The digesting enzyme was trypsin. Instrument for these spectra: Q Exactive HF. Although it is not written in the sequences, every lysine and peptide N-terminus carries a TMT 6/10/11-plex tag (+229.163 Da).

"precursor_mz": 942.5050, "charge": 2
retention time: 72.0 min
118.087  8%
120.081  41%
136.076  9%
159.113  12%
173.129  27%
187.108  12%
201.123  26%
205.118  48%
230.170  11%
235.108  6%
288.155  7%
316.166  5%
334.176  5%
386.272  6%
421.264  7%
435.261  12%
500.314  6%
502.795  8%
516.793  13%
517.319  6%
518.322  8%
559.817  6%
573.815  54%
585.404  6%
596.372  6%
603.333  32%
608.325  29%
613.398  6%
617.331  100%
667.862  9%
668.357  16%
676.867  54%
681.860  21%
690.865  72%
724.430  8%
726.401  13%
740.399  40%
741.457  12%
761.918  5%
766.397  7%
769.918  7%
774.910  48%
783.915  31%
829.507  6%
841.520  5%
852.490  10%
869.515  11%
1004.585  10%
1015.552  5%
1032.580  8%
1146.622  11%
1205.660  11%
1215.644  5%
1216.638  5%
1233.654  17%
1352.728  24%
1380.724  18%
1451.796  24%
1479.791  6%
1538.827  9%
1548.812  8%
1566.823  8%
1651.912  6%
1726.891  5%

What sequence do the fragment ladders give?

For the precursor at m/z 942.5050 in charge state 2+, the neutral mass is 1882.995 Da.

In the b series, reading runs from the N-terminus and begins at a proton (1.007):
b1 386.272: +385.265 = R with the terminal +229.16
b2 500.314: +114.042 = N
b3 613.398: +113.084 = L/I
b4 741.457: +128.059 = Q
b5 869.515: +128.058 = Q
b6 1032.580: +163.065 = Y
b7 1146.622: +114.042 = N
b8 1233.654: +87.032 = S
b9 1380.724: +147.070 = F
b10 1479.791: +99.067 = V
b11 1566.823: +87.032 = S
Last b -> MH+ - H2O (whole peptide): 299.17 = a gap, perhaps L/I + W

From these steps alone: RNLQQYNSFVS(299.17 Da). L is written for L/I.

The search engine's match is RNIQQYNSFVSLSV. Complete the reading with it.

299.17: LSV, 299.185 by calculation
The whole peptide comes to 1883.010 Da, against 1882.995 measured.

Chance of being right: 99%
Assignments: 118.087 [y1], 205.118 [y2], 386.272 [b1], 500.314 [b2], 613.398 [b3], 741.457 [b4], 869.515 [b5], 1032.580 [b6], 1146.622 [b7], 573.815 [b7^2], 1233.654 [b8], 617.331 [b8^2], 1380.724 [b9], 690.865 [b9^2], 1479.791 [b10], 740.399 [b10^2], 1566.823 [b11], 783.915 [b11^2], 187.108 [y2-H2O], 596.372 [b3-NH3], 724.430 [b4-NH3], 852.490 [b5-NH3], 1015.552 [b6-NH3], 1215.644 [b8-H2O], 1216.638 [b8-NH3], 608.325 [b8-H2O^2], 681.860 [b9-H2O^2], 1548.812 [b11-H2O], 774.910 [b11-H2O^2], 585.404 [a3], 841.520 [a5], 1004.585 [a6], 1205.660 [a8], 1352.728 [a9], 1451.796 [a10], 1538.827 [a11], 173.129 [int SL-CO], 201.123 [int SL], 235.108 [int SF], 288.155 [int SLS], 316.166 [int SFV-H2O], 334.176 [int SFV], 120.081 [Imm-F], 136.076 [Imm-Y], 230.170 [whole tag]